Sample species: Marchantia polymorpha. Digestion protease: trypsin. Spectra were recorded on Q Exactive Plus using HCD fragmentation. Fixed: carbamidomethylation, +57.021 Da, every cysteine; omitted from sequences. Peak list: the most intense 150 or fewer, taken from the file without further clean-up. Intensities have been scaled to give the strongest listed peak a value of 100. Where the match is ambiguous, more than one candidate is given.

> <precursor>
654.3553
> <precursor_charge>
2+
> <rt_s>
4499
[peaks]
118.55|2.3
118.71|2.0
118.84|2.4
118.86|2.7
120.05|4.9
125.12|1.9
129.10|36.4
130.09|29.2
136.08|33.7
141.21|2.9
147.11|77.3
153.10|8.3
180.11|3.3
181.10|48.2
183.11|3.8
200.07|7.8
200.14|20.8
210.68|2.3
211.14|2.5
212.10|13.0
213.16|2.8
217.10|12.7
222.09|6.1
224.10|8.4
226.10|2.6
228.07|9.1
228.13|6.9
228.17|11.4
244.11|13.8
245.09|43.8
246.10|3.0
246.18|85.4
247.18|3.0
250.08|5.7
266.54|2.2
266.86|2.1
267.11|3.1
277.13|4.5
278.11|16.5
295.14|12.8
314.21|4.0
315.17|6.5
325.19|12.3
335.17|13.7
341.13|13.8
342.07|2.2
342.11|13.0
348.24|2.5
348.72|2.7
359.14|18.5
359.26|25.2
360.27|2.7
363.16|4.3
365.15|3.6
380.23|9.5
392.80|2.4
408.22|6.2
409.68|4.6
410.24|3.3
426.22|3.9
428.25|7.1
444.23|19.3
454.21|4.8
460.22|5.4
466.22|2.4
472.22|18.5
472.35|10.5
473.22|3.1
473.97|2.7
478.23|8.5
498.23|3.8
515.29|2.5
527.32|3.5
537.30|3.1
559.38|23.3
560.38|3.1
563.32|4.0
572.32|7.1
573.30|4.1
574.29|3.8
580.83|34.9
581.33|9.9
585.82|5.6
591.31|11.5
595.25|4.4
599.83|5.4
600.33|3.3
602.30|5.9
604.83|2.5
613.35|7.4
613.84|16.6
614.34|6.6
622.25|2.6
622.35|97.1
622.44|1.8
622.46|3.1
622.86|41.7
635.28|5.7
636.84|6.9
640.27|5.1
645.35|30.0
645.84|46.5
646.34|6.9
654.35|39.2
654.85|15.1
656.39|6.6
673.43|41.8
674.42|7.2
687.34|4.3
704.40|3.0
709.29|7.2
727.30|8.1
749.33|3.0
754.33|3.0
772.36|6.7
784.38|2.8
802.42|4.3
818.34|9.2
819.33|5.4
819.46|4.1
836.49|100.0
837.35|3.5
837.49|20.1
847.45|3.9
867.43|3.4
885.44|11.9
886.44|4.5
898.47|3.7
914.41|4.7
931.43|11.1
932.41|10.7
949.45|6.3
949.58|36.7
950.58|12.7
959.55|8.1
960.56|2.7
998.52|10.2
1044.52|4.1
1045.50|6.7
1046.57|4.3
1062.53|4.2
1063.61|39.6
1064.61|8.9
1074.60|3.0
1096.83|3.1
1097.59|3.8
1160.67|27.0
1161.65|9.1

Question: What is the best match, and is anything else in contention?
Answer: M[+15.9949]PNIYNSLIVK
Reliability: secure, 99%

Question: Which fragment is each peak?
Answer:
120.05 → a1
129.10 → y1-18
130.09 → y1-17
136.08 → imm(Y)
147.11 → y1
181.10 → b2-64
200.14 → int. NI-28
212.10 → int. PN
213.16 → int. IV
217.10 → a2
228.13 → int. NI
228.17 → y2-18
245.09 → b2
246.10 → b2 13C
246.18 → y2
247.18 → y2 13C
278.11 → int. YN
295.14 → b3-64
314.21 → int. SLI
315.17 → int. NSL
325.19 → int. PNI
341.13 → b3-18
342.11 → b3-17
359.14 → b3
359.26 → y3
360.27 → y3 13C
365.15 → int. YNS
408.22 → b4-64
410.24 → y7-17(2+)
428.25 → int. NSLI
444.23 → a4
454.21 → b4-18
472.22 → b4
472.35 → y4
473.22 → b4 13C
478.23 → int. IYNS
559.38 → y5
560.38 → y5 13C
572.32 → y10-17(2+)
580.83 → y10(2+)
581.33 → y10(2+) 13C
602.30 → int. PNIYN
622.35 → prec-64(2+)
622.86 → prec-64(2+) 13C
635.28 → b5
645.35 → prec-18(2+)
645.84 → prec-17(2+)
646.34 → prec-17(2+) 13C
654.35 → prec(2+)
654.85 → prec(2+) 13C
656.39 → y6-17
673.43 → y6
749.33 → b6
772.36 → b7-64
818.34 → b7-18
819.33 → b7-17
819.46 → y7-17
836.49 → y7
837.49 → y7 13C
885.44 → b8-64
931.43 → b8-18
932.41 → b8-17
949.45 → b8
998.52 → b9-64
1044.52 → b9-18
1045.50 → b9-17
1062.53 → b9
1063.61 → y9
1064.61 → y9 13C
1097.59 → b10-64
1160.67 → y10